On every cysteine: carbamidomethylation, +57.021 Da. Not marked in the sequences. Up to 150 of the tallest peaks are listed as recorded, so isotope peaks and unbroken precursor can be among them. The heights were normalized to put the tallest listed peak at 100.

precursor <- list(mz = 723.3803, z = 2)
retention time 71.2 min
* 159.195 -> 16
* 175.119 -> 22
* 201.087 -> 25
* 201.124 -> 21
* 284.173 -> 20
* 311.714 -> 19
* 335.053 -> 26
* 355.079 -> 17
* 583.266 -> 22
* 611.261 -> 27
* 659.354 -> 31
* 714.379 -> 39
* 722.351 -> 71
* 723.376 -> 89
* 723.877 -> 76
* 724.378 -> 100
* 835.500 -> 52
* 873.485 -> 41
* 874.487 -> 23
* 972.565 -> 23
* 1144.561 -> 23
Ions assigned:
y2 +HK	284.173
y7	835.500
y8 +H	972.565
b5	611.261
b10-H2O	1144.561
a2	201.124
a5	583.266
precursor-H2O++	714.379
Peptide candidates:
1. EVNMHPVELLHK [90%]
Chemical formula: C64H104N18O18S; Mass error: -2.5 ppm; Intensity explained: 29%; Bonds covered: 3 of 11; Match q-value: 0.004; Measured neutral mass: 1444.746 Da; Order not fixed by the main ion series: E1-M4, P6-L10, H11-K12

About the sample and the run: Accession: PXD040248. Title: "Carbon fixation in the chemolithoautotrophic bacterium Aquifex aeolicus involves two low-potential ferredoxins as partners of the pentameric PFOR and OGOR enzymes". The sample under study is from Aquifex aeolicus. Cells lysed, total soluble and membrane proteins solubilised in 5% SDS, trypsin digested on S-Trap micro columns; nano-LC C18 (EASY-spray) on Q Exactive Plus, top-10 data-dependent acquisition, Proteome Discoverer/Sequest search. Experimental condition: strain: VF5; material: cells; medium: SME mineral medium with thiosulfate under H2/CO2; time: late exponential phase; extract: total protein extract (5% SDS), S-Trap digestion. Protease: trypsin. The technique used to fragment the peptides was HCD.